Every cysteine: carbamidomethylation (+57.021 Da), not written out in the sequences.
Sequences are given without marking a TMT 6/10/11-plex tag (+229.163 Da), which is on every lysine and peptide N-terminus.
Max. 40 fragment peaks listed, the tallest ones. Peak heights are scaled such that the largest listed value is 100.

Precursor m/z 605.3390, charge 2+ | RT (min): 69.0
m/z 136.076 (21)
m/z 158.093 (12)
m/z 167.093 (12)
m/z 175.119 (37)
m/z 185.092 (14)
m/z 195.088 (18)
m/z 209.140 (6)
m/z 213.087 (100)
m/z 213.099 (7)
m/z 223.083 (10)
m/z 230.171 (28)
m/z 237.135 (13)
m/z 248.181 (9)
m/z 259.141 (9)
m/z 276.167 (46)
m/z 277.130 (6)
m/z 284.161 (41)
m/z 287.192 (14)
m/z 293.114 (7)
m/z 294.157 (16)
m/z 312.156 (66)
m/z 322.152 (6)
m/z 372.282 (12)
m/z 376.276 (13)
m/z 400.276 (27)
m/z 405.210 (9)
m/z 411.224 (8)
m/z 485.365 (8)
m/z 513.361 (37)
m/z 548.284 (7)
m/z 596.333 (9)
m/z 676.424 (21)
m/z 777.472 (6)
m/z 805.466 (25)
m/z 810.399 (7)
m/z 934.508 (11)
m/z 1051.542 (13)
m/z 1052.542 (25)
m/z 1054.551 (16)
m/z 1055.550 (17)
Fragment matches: 175.119 is y1 | 276.167 is y2 | 405.210 is y3 | 810.399 is y6 | 287.192 is b1 | 400.276 is b2 | 513.361 is b3 | 676.424 is b4 | 805.466 is b5 | 934.508 is b6 | 158.093 is y1-NH3 | 259.141 is y2-NH3 | 372.282 is a2 | 485.365 is a3 | 777.472 is a5 | 596.333 is precursor-H2O^2+ | 136.076 is imm. Y | 230.171 is cleaved tag
Assignment: GLIYEETR (99%)
Elemental formula: C51[13C]4H89N12[15N]O17
Error: +2.5 ppm
Explained intensity: 44%
Cleavages seen: 7 of 7
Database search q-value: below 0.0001
Stretches of unproven order: none

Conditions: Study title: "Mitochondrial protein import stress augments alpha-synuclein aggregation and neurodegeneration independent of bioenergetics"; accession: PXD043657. The sample was prepared from Mus musculus. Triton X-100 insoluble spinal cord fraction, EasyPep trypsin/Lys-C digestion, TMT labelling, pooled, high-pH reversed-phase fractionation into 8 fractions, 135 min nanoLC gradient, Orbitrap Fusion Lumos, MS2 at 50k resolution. Conditions of this sample: material: spinal cord, Triton X-100 insoluble fraction; extract: 0.5% Triton X-100 insoluble fraction. Digested with trypsin. Recorded on Orbitrap Fusion Lumos.